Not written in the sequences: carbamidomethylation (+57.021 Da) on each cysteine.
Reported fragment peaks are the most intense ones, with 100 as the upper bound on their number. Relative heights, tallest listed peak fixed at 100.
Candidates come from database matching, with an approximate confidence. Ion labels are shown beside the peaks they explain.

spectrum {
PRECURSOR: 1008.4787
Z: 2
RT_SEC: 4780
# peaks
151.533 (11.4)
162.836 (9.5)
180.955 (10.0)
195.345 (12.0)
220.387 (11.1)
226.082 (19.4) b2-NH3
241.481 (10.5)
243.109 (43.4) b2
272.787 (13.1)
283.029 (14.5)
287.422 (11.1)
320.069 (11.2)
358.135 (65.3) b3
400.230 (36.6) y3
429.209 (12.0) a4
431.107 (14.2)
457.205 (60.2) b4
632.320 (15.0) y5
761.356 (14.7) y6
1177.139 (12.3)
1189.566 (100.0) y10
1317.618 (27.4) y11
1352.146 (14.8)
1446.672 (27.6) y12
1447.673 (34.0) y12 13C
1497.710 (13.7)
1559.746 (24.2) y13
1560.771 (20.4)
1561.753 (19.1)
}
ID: NQDVIEQPMTVETMPQR
Assignment confidence: confident, 99%
Other contenders: none
Mods: none; Precursor mass error: -1.2 ppm; Cleavages seen: 9 of 16; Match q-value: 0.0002; Organism: Sparus aurata; Observed mass: 2014.943 Da; Stretches of unproven order: N1-Q2, P8-V11, T13-M14, P15-R17

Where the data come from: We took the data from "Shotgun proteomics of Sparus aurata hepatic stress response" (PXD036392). Origin (species): Sparus aurata. The protease used was trypsin. Acquisition instrument: Q Exactive.